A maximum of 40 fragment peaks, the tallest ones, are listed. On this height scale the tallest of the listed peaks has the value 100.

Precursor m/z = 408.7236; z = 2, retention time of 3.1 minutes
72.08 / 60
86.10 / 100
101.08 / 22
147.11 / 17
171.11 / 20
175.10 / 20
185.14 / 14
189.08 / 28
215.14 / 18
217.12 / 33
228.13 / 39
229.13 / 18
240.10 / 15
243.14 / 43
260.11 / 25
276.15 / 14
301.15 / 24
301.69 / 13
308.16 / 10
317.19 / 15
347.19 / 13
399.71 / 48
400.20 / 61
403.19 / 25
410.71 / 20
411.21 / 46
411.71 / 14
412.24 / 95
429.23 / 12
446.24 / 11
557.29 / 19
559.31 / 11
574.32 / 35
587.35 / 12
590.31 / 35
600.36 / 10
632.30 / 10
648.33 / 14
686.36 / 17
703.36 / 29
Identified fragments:
86.10: Imm-L/I
72.08: Imm-V
243.14: b2
574.32: y5
703.36: y6
557.29: y5-NH3
215.14: a2
147.11: y1
276.15: y2
347.19: y3
429.23: y4-NH3
Peptide matches:
1) IEQVAEK (probable)
Calculated mass: 815.4389 Da; Explained intensity: 33%; Bonds covered: 5 of 6; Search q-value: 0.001; Source protein: Aspartate kinase (PP_4473, Q88EI9); Location: 19-25; Order not fixed by the main ion series: Q3-V4

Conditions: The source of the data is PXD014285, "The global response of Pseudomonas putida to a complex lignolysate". Origin (species): Pseudomonas putida KT2440. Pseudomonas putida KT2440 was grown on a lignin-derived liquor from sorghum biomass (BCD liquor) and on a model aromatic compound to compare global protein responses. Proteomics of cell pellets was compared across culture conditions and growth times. Sample conditions: strain: KT2440; material: cell pellet; time: 10 hours. Protein cleavage by trypsin. The peptides were measured on 6550 iFunnel Q-TOF LC/MS.